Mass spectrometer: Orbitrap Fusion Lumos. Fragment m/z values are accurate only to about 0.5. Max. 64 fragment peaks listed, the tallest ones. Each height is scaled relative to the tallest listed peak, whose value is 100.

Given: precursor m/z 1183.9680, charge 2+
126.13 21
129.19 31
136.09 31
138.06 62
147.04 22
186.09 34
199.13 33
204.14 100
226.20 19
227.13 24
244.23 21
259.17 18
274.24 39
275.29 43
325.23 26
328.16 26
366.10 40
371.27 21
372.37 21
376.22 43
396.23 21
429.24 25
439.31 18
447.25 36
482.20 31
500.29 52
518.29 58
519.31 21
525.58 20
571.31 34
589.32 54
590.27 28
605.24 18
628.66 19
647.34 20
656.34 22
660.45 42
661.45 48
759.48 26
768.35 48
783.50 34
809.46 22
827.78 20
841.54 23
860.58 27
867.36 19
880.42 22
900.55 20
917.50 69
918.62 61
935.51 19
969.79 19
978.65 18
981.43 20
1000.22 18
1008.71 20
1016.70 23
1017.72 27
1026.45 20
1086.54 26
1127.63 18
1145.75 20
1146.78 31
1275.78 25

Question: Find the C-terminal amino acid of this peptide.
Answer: Lysine, written K.

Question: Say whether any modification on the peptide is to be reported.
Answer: Yes. Present: phosphorylation on S3 and phosphorylation on S7.

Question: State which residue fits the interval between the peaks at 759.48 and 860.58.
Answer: Subtraction gives 101.10, which matches the residue mass of threonine (T) (101.05).

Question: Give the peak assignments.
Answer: {"147.04": "y_1 +K", "204.14": "y_2 +G", "275.29": "y_3 +A", "376.22": "y_4 +T", "447.25": "y_5 +A", "518.29": "y_6 +A", "589.32": "y_7 +A", "660.45": "y_8 +A", "759.48": "y_9 +V", "860.58": "y_10 +T", "917.50": "y_11 +G", "1016.70": "y_12 +V", "1145.75": "y_13 +E", "129.19": "y_1-H2O", "186.09": "y_2-H2O", "429.24": "y_5-H2O", "900.55": "y_11-NH3", "1127.63": "y_13-H2O", "371.27": "b_4-H3PO4", "500.29": "b_5-H3PO4 or y_6-H2O", "571.31": "b_6-H3PO4 or y_7-H2O", "519.31": "y_6 isotope", "590.27": "y_7 isotope"}

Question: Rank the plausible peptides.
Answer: GDS[+79.9663]EEAS[+79.9663]GAEEEVGTVAAAATAGK [0.99]

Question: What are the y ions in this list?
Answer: y1, y2, y3, y4, y5, y6, y7, y8, y9, y10, y11, y12 and y13.

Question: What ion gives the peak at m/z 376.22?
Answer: m/z 376.22 is assigned as y_4, that is, the last 4 residues (TAGK), charge 1+.